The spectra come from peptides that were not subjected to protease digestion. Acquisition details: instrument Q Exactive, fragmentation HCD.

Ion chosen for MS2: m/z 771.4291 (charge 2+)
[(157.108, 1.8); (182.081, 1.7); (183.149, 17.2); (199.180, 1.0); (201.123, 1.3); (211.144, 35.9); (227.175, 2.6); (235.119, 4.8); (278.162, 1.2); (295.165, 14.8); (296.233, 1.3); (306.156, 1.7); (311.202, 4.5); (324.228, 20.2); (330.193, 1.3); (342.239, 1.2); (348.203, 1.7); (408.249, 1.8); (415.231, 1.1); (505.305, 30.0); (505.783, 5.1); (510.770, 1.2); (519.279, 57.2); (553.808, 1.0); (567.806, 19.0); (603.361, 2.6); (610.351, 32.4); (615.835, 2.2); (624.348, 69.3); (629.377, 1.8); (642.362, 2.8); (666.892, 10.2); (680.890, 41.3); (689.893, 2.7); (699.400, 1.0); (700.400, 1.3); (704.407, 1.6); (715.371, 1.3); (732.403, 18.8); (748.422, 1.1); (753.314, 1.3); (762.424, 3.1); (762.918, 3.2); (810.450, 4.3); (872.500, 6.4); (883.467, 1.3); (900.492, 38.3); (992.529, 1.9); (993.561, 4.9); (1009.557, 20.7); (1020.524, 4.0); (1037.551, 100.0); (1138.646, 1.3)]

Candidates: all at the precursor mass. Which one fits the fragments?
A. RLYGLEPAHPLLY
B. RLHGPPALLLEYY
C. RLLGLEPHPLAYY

A - RLYGLEPAHPLLY.

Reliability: almost certain
Assigned peaks:
182.081 → y1
183.149 → int(PL-CO)
199.180 → int(LL-CO)
211.144 → int(PL)
227.175 → int(LL)
235.119 → int(HP)
295.165 → y2
306.156 → int(PAH)
324.228 → int(PLL)
348.203 → int(HPL)
408.249 → y3
415.231 → b7(2+)
505.305 → y4
510.770 → b9-NH3(2+)
519.279 → b9(2+)
567.806 → b10(2+)
603.361 → b5
615.835 → b11-NH3(2+)
624.348 → b11(2+)
629.377 → int(PAHPLL)
642.362 → y5
680.890 → b12(2+)
704.407 → a6
715.371 → b6-NH3
732.403 → b6
762.424 → prec-H2O(2+)
762.918 → prec-NH3(2+)
810.450 → y7
872.500 → a8
883.467 → b8-NH3
900.492 → b8
1009.557 → a9
1020.524 → b9-NH3
1037.551 → b9